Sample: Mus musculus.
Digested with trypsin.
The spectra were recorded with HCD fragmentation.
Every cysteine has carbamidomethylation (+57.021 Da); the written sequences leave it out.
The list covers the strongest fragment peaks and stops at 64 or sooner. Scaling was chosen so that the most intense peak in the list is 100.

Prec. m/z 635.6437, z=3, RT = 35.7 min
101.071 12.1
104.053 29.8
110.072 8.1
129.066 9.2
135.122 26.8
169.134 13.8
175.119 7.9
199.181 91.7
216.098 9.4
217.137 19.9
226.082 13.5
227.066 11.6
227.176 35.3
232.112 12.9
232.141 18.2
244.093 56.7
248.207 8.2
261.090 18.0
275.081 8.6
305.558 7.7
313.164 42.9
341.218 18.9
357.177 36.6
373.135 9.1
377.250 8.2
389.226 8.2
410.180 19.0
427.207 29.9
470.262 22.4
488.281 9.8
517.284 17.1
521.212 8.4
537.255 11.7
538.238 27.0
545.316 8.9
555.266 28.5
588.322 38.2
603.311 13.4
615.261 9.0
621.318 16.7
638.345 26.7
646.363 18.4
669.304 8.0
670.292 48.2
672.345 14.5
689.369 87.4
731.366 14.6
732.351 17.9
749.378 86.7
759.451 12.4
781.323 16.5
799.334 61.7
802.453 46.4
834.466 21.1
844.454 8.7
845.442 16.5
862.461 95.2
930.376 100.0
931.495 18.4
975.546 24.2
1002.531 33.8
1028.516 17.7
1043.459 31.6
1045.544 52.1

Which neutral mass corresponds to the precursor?
The value is 1903.909 Da, the product of (m/z − 1.00728) and 3.

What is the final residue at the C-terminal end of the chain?
Lysine, i.e. K.

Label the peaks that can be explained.
313.164 -> y2 +CK[Label:13C(6)] | 427.207 -> y3 +N | 555.266 -> y4 +Q | 670.292 -> y5 +D | 799.334 -> y6 +E | 930.376 -> y7 +M | 1043.459 -> y8 +I | 248.207 -> b2 +K[Label:13C(6)]L | 377.250 -> b3 +E | 621.318 -> b5 +ED | 749.378 -> b6 +Q | 862.461 -> b7 +I | 975.546 -> b8 +I | 488.281 -> b8 2+ | 135.122 -> y1-H2O | 410.180 -> y3-NH3 | 537.255 -> y4-H2O | 538.238 -> y4-NH3 | 781.323 -> y6-H2O | 603.311 -> b5-H2O | 731.366 -> b6-H2O | 732.351 -> b6-NH3 | 844.454 -> b7-H2O | 845.442 -> b7-NH3 | 834.466 -> a7 | 199.181 -> int. II-CO | 216.098 -> int. DQ-CO | 227.176 -> int. II | 244.093 -> int. DQ | 261.090 -> int. ME | 275.081 -> int. NC | 357.177 -> int. DQI | 373.135 -> int. EDQ | 470.262 -> int. DQII | 101.071 -> imm Q | 104.053 -> imm M

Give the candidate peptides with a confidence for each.
  K[Label:13C(6)]LEEDQIIMEDQNCK[Label:13C(6)] (0.99)

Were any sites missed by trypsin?
None present.

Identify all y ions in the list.
y2, y3, y4, y5, y6, y7 and y8.

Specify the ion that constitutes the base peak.
m/z 930.376 is due to y7, that is, the last 7 residues (MEDQNCK), charge 1+.